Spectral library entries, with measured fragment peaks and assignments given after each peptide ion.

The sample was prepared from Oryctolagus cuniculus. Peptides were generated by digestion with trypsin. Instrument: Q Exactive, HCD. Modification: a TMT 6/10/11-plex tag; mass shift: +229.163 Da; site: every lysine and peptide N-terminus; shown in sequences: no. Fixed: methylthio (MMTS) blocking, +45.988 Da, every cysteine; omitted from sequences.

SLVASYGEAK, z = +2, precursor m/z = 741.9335
- 107.906  90
- 109.004  98
- 112.973  88
- 132.546  86
- 145.788  89
- 162.014  95
- 188.159  161
- 216.520  98
- 230.170  999 <tag ion>
- 289.207  118 <a1>
- 317.202  443 <b1>
- 337.689  97
- 346.510  100
- 376.275  183 <y1>
- 402.292  177 <a2>
- 430.286  536 <b2>
- 447.313  201 <y2>
- 459.285  105
- 501.358  196 <a3>
- 529.354  340 <b3>
- 587.820  98
- 600.391  177 <b4>
- 623.920  88
- 633.377  244 <y4>
- 687.421  341 <b5>
- 796.439  165 <y5>
- 808.058  116
- 874.184  111
- 883.470  330 <y6>
- 907.506  116 <b7>
- 954.505  213 <y7>
- 1038.045  115
- 1039.099  110
- 1164.229  105
- 1325.726  315
Estimated confidence: 0.99

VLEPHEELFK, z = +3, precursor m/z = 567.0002
- 102.055  171 <E immonium>
- 110.072  999 <H immonium>
- 112.613  30
- 116.173  32
- 120.081  34 <F immonium>
- 145.551  32
- 166.061  99
- 207.124  159 <int(PH-CO)>
- 207.132  35
- 213.427  32
- 221.720  30
- 228.821  34
- 230.170  377 <tag ion>
- 231.097  43 <int(EE-CO)>
- 235.118  299 <int(PH)>
- 248.180  65
- 259.092  44 <int(EE)>
- 301.243  127 <a1>
- 329.238  337 <b1>
- 338.470  32
- 348.566  32
- 352.028  31
- 364.161  46 <int(EPH)>
- 376.276  240 <y1>
- 380.239  44
- 389.244  322
- 403.242  180 <b5²⁺>
- 442.322  330 <b2>
- 467.762  149 <b6²⁺>
- 493.203  49 <int(EPHE)>
- 516.290  83 <y6²⁺>
- 523.344  380 <y2>
- 532.284  61 <b7²⁺>
- 539.999  33
- 543.369  129 <a3>
- 564.813  59 <y7²⁺>
- 571.365  907 <b3>
- 636.427  188 <y3>
- 668.417  282 <b4>
- 739.087  35
- 765.471  214 <y4>
- 876.502  44 <y5-H2O>
- 877.510  48 <y5-H2O 13C>
- 894.511  187 <y5>
- 1376.327  43
- 1527.841  43
- 1529.493  38
Estimated confidence: 0.99